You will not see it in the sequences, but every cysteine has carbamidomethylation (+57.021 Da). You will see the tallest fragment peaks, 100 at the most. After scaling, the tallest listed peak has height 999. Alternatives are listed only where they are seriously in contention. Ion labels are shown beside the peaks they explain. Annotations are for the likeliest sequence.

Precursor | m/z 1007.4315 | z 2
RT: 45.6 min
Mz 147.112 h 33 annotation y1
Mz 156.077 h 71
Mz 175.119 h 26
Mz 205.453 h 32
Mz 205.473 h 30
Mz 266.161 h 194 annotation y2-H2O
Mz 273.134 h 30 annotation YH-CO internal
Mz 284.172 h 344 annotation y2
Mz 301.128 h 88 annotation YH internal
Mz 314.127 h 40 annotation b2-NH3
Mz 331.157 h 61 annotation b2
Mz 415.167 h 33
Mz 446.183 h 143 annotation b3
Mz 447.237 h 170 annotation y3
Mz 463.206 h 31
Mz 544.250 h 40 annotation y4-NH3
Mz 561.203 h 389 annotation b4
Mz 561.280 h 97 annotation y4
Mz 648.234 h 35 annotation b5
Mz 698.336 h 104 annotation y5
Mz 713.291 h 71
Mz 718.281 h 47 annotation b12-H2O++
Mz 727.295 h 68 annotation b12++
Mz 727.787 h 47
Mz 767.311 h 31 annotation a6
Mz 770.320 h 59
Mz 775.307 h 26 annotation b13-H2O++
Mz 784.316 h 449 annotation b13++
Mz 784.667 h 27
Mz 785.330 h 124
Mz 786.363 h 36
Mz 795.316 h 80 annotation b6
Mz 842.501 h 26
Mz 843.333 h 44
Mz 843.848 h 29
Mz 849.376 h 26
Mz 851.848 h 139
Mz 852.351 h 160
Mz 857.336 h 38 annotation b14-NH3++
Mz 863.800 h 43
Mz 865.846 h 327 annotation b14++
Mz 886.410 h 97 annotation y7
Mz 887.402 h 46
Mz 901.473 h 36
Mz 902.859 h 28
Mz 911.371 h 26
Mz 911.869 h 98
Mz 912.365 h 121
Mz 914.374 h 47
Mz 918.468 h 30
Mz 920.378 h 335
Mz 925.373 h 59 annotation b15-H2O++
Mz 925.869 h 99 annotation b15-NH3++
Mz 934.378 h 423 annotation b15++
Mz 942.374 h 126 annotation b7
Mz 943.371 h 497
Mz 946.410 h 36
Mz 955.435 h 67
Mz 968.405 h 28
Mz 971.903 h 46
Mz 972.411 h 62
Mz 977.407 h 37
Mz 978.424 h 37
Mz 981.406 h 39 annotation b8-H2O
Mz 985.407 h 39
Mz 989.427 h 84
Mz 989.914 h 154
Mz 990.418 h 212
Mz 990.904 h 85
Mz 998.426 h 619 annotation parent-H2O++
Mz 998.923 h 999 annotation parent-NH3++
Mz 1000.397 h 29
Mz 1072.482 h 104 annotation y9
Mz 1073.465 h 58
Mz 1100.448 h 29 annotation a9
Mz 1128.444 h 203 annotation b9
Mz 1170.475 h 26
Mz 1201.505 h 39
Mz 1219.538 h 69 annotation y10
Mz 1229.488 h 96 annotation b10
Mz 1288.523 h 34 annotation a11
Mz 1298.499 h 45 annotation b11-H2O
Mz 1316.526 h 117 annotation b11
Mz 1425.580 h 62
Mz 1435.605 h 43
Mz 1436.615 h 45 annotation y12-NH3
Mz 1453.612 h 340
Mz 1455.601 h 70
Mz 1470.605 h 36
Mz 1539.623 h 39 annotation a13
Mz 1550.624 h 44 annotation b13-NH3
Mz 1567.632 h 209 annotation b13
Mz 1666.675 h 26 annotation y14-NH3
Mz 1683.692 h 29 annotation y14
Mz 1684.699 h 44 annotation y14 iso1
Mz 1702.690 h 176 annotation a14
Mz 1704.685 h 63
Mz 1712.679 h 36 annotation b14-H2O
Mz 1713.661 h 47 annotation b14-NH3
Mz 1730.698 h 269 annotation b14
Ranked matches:
1. CR(me)DDSFFGETSHNYHK	strong
Theoretical neutral mass: 2012.8435 Da
Precursor mass error: +2.4 ppm
Intensity explained: 64%
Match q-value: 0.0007
Protein match: Matrin-3 (MATR3, P43243)
Location: 230-245
Observed mass: 2012.848 Da
Residues whose order the peaks leave open: C1-R2, G8-E9

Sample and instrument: The origin of the sample is Homo sapiens. The sample: material: cells; extract: anti-Flag immunoprecipitation. The protease here was trypsin. Run on Q Exactive HF, fragmented with HCD.